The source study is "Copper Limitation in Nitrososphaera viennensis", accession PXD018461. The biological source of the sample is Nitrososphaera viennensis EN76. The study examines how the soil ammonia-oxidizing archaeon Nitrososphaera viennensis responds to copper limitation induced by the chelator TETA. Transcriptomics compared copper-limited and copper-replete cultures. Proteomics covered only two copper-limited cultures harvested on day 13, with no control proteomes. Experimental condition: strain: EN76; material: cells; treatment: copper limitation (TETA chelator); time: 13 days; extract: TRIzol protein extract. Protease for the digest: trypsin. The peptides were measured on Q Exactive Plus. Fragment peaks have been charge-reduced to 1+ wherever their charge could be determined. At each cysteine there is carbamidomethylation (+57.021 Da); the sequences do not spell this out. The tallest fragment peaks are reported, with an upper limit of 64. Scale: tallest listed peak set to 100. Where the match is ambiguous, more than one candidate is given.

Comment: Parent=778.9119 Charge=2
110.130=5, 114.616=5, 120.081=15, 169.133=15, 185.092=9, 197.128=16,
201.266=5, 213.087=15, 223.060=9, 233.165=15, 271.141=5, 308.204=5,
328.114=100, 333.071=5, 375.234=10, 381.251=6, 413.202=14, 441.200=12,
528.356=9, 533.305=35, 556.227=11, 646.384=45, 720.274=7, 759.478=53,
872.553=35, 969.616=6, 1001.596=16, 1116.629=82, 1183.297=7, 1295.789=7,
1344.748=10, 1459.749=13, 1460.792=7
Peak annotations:
y3 +LSR 375.234
y5 +SA 533.305
y6 +L 646.384
y7 +L 759.478
y8 +L 872.553
y9 +E 1001.596
y10 +D 1116.629
y12 +DI 1344.748
y13 +D 1459.749
b2 +PD 213.087
b3 +D 328.114
b4 +I 441.200
b5 +D 556.227
a2 185.092
a4 413.202
Leading candidate: PDDIDELLLSALSR (99%)
Modifications: none
Elemental formula: C67H113N17O25
Calculated mass: 1555.8094 Da
Mass error: -0.1 ppm
Cleavages seen: 10 of 13
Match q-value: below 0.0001
Protein: Putative GAF sensor protein (NVIE_014800, A0A060HQ98)
Location: 2-15
Protein's organism: Nitrososphaera viennensis
Precursor neutral mass: 1555.809 Da
Order taken from the database: S10-A11, L12-R14